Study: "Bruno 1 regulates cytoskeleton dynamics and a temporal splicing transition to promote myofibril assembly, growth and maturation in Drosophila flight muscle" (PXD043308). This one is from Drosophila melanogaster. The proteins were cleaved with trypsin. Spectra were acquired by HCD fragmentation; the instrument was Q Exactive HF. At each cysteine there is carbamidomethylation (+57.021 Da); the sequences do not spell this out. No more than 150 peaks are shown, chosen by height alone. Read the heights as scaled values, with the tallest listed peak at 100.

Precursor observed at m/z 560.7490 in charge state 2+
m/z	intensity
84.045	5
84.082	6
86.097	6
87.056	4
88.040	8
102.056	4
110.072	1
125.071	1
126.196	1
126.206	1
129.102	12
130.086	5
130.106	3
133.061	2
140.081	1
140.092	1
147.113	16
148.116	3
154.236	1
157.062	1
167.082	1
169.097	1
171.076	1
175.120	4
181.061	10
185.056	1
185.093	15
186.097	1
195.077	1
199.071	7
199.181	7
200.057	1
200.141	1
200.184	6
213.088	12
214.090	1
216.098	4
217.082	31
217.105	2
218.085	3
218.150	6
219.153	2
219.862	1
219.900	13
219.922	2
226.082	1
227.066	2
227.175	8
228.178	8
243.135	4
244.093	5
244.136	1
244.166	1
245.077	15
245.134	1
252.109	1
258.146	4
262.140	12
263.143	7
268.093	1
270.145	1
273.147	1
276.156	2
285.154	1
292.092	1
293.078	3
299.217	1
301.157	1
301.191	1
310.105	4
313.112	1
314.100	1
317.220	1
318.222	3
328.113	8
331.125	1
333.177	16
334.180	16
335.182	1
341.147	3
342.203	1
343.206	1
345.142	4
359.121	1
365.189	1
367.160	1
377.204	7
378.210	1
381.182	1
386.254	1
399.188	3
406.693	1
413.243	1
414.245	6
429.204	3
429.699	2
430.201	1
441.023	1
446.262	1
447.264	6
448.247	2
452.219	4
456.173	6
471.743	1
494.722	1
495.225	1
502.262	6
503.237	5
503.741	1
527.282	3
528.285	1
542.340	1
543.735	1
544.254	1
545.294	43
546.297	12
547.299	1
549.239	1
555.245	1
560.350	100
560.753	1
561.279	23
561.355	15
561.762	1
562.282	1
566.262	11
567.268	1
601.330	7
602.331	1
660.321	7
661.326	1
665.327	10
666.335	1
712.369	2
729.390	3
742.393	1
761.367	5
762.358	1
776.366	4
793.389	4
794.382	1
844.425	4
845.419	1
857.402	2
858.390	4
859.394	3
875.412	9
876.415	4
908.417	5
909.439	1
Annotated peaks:
m/z 147.11: y1 +K
m/z 218.15: y2 +A
m/z 365.19: y3 +M(ox)
m/z 452.22: y4 +S
m/z 566.26: y5 +N
m/z 665.33: y6 +V
m/z 793.39: y7 +Q
m/z 908.42: y8 +D
m/z 503.24: y9²⁺ +P
m/z 213.09: b2 +DP
m/z 328.11: b3 +D
m/z 456.17: b4 +Q
m/z 555.25: b5 +V
m/z 129.10: y1-H2O
m/z 130.09: y1-NH3
m/z 200.14: y2-H2O
m/z 502.26: y5-CH4SO
m/z 549.24: y5-NH3
m/z 601.33: y6-CH4SO
m/z 729.39: y7-CH4SO
m/z 776.37: y7-NH3
m/z 494.72: y9-NH3²⁺
m/z 195.08: b2-H2O
m/z 310.11: b3-H2O
m/z 88.04: a1
m/z 185.09: a2
m/z 560.75: precursor²⁺
m/z 341.15: int(PDQ)
m/z 84.05: Q-NH3 immonium
m/z 84.08: K-NH3 immonium
m/z 87.06: N immonium
m/z 130.11: y1-H2O isotope
m/z 148.12: y1 isotope
m/z 186.10: a2 isotope
m/z 214.09: b2 isotope
m/z 219.15: y2 isotope
m/z 495.23: y9-NH3²⁺ isotope
m/z 503.74: y9²⁺ isotope
m/z 567.27: y5 isotope
m/z 602.33: y6-CH4SO isotope
m/z 666.34: y6 isotope
Candidate peptides:
1. DPDQVNSM(ox)AK | firm, 99%
Modifications: oxidation on M8; Calculated monoisotopic mass: 1119.4866 Da; Error: -2.8 ppm; Intensity explained: 26%; Bond coverage: 9 of 9; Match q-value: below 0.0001; Protein: Uncharacterized protein, isoform B (Dmel\CG4702, A0A0B4K6G0); Organism: Drosophila melanogaster; Neutral mass: 1119.483 Da; Stretches of unproven order: none
Apparently also in the isolation window: DENTDPATEK (2+), giving b2 245.08, y2 276.16, b3 359.12, y3 377.20, y5 545.29, y6 660.32, y7 761.37, y8 875.41